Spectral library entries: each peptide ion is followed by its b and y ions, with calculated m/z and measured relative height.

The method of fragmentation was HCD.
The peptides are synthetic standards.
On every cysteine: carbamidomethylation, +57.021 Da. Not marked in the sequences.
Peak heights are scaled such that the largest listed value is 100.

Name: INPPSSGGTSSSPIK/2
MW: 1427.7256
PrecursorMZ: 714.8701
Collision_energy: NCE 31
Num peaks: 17
147.113 4 y1
228.134 6 b2
260.197 1 y2
357.250 3 y3
444.282 1 y4
531.314 1 y5
552.780 11 y12++
601.307 100 y13++
618.346 1 y6
658.328 1 y14++
719.393 1 y7
776.415 1 y8
833.436 2 y9
920.468 3 y10
1007.500 5 y11
1104.553 11 y12
1201.606 7 y13

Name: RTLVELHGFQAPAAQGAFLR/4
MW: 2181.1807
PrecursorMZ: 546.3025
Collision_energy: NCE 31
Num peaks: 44
175.119 5 y1
186.124 1 b3++
218.139 1 y3++
253.658 1 y4++
282.169 1 y5++
288.203 6 y2
346.198 2 y6++
371.240 1 b3
381.716 2 y7++
394.552 3 b10+++
418.231 3 b11+++
425.251 3 b7++
435.271 12 y3
450.582 2 b12+++
453.761 5 b8++
465.761 5 y9++
470.309 1 b4
474.261 1 b13+++
497.940 1 b14+++
506.309 9 y4
527.296 9 b9++
540.627 1 b15+++
559.634 4 b16+++
563.330 61 y5
583.313 1 b17+++
591.325 43 b10++
599.351 3 b5
626.844 100 b11++
632.336 1 b18+++
667.354 1 y13++
675.370 10 b12++
691.389 20 y6
710.888 41 b13++
746.407 12 b14++
762.426 9 y7
810.436 1 b15++
833.463 4 y8
838.947 1 b16++
849.494 3 b7
906.516 1 b8
930.516 2 y9
1053.584 1 b9
1181.643 1 b10
1252.680 1 b11

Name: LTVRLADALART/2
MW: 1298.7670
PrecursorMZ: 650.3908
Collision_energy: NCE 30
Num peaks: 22
120.066 3 y1
215.139 7 b2
276.167 14 y2
347.204 3 y3
420.751 3 b8++
460.288 3 y4
470.309 8 b4
477.293 2 b9++
493.791 2 y9++
512.811 1 b10++
531.325 100 y5
543.325 4 y10++
590.862 40 b11++
593.849 2 y11++
646.352 7 y6
654.430 2 b6
717.389 11 y7
769.457 84 b7
830.473 12 y8
840.494 9 b8
953.578 9 b9
1024.615 6 b10

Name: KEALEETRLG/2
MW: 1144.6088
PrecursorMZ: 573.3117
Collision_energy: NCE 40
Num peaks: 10
258.145 17 b2
329.182 7 b3
345.224 8 y3
446.272 53 y4
575.315 23 y5
700.351 23 b6
704.357 43 y6
817.441 41 y7
888.479 100 y8
1017.521 62 y9

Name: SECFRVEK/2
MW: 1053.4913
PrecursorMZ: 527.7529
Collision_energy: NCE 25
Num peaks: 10
147.113 100 y1
217.082 71 b2
276.155 15 y2
377.113 15 b3
419.716 45 y6++
531.325 14 y4
678.393 43 y5
779.350 11 b6
838.424 32 y6
908.393 17 b7

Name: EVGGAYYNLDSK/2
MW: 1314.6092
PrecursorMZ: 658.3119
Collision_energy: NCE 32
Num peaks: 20
147.113 6 y1
229.118 25 b2
234.145 41 y2
286.140 2 b3
343.161 7 b4
349.172 32 y3
370.185 1 y6++
414.198 3 b5
451.716 6 y7++
462.256 26 y4
487.235 1 y8++
576.299 59 y5
593.791 1 y11++
739.362 100 y6
854.368 5 b8
902.425 76 y7
973.463 19 y8
1030.484 16 y9
1087.505 93 y10
1186.574 1 y11

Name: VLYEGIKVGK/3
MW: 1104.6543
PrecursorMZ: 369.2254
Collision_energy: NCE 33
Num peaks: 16
147.113 16 y1
204.134 41 y2
213.160 15 b2
216.152 1 y4++
272.694 1 y5++
301.205 4 y6++
303.203 64 y3
365.727 4 y7++
431.298 60 y4
447.258 17 y8++
503.800 2 y9++
544.382 10 y5
601.403 100 y6
730.446 68 y7
803.466 1 b7
893.509 17 y8

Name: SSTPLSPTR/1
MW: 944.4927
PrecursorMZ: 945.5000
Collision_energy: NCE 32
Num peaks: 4
175.119 100 y1
373.219 36 y3
460.251 31 y4
670.388 73 y6

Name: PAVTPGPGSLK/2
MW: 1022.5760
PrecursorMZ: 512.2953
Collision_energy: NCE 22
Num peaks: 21
147.113 3 y1
169.097 56 b2
251.155 1 y5++
260.197 2 y2
268.166 47 b3
328.192 4 y7++
347.229 1 y3
369.213 51 b4
378.716 1 y8++
428.250 1 y9++
463.769 1 y10++
466.266 2 b5
501.303 3 y5
523.287 1 b6
558.325 6 y6
655.377 100 y7
756.425 57 y8
764.394 2 b9
855.493 56 y9
877.478 2 b10
926.531 20 y10

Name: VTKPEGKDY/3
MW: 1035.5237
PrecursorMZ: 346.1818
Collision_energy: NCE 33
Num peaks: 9
182.081 8 y1
201.123 1 b2
297.108 6 y2
354.664 30 y6++
418.711 8 y7++
425.203 11 y3
482.225 38 y4
611.267 18 y5
708.320 100 y6

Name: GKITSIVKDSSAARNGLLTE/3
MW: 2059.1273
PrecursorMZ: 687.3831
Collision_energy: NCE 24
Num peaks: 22
148.060 62 y1
186.124 43 b2
249.108 100 y2
299.208 19 b3
362.192 8 y3
400.255 8 b4
471.785 8 b9++
515.301 5 b10++
594.335 4 b12++
600.372 8 b6
629.854 3 b13++
699.440 8 b7
707.904 10 b14++
730.889 6 y14++
787.431 4 y15++
793.436 5 b16++
830.947 9 y16++
849.979 29 b17++
881.471 23 y17++
906.521 63 b18++
938.013 23 y18++
957.044 23 b19++